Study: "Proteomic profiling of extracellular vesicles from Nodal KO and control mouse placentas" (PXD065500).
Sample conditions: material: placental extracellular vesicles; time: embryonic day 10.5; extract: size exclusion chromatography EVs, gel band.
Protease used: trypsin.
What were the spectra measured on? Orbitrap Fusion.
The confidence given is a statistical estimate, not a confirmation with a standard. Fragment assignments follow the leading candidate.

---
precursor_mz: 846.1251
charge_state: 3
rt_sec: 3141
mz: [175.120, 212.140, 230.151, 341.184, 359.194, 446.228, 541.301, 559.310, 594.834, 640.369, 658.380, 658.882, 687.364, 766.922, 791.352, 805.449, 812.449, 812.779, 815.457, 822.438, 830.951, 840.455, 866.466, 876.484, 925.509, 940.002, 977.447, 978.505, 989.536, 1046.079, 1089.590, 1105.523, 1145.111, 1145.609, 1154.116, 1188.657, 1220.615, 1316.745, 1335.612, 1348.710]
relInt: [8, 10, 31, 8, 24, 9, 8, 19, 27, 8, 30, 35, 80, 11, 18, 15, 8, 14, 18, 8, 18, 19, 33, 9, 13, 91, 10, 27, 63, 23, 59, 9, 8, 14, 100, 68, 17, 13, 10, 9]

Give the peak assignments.
175.120 y1, 212.140 b2-H2O, 230.151 b2, 341.184 b3-H2O, 359.194 b3, 446.228 b4, 541.301 b5-H2O, 559.310 b5, 594.834 y10++, 640.369 b6-H2O, 658.380 b6, 658.882 y11++, 687.364 y6, 766.922 y13++, 805.449 b7, 812.449 y21+++, 812.779 y21+++ M+1, 815.457 y7, 822.438 y14-NH3++, 830.951 y14++, 840.455 precursor-NH3+++, 866.466 y15++, 876.484 b8, 925.509 b16++, 940.002 y16++, 989.536 y17++, 1046.079 y18++, 1089.590 y19++, 1145.111 y20-H2O++, 1145.609 y20-NH3++, 1154.116 y20++, 1188.657 y10, 1220.615 b11, 1316.745 y11, 1348.710 b12

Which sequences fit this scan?
TKESLVFAQTDKPIYKPGQMVR [very high]